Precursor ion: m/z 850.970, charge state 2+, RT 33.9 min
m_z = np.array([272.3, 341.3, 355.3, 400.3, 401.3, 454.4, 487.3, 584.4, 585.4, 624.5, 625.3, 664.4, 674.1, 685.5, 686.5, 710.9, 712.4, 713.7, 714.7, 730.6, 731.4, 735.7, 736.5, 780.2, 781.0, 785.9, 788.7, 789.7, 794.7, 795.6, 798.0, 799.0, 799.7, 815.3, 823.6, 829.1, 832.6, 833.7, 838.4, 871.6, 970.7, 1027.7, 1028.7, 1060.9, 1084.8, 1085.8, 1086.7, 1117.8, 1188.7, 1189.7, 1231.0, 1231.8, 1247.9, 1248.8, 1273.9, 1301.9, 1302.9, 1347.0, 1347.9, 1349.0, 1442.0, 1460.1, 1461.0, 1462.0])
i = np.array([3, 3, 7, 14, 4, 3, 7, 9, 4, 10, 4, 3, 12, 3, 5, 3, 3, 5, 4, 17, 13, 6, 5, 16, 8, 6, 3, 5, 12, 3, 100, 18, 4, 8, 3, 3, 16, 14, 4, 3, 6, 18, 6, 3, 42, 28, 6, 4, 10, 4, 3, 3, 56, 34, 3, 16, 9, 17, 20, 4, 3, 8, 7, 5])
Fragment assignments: 272.3: y2 +PR | 400.3: y3 +K | 584.4: y5 +AI | 1027.7: y9 | 1084.8: y10 +G | 1247.9: y11 +Y | 624.5: y11++ | 1347.0: y12 +V | 674.1: y12++ | 1460.1: y13 +I | 730.6: y13++ | 794.7: y14++ +Q | 355.3: b3 +IQI | 454.4: b4 +V | 1117.8: b10 | 1188.7: b11 +A | 1301.9: b12 +I | 823.6: y7-H2O | 1442.0: y13-H2O | 832.6: a8 | 1273.9: a12 | 401.3: y3 iso1 | 585.4: y5 iso1 | 1028.7: y9 iso1 | 1085.8: y10 iso1 | 1189.7: b11 iso1 | 1248.8: y11 iso1 | 1302.9: b12 iso1 | 1461.0: y13 iso1
Peptide: IQIVYGGEQEAIKPR (0.99)
Modifications: none | Elemental formula: C76H125N21O23 | Calculated monoisotopic mass: 1699.9257 Da | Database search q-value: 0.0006 | Observed mass: 1699.925 Da | Termini: one end was not made by the enzyme

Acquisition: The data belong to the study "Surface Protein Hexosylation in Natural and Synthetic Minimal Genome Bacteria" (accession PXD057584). Species in the dataset: Mycoplasmoides genitalium G37 and Mycoplasma mycoides subsp. capri str. GM12. Protein cleavage by trypsin. Acquisition was done on LTQ Orbitrap Velos Pro. Fragment m/z values are accurate only to about 0.5.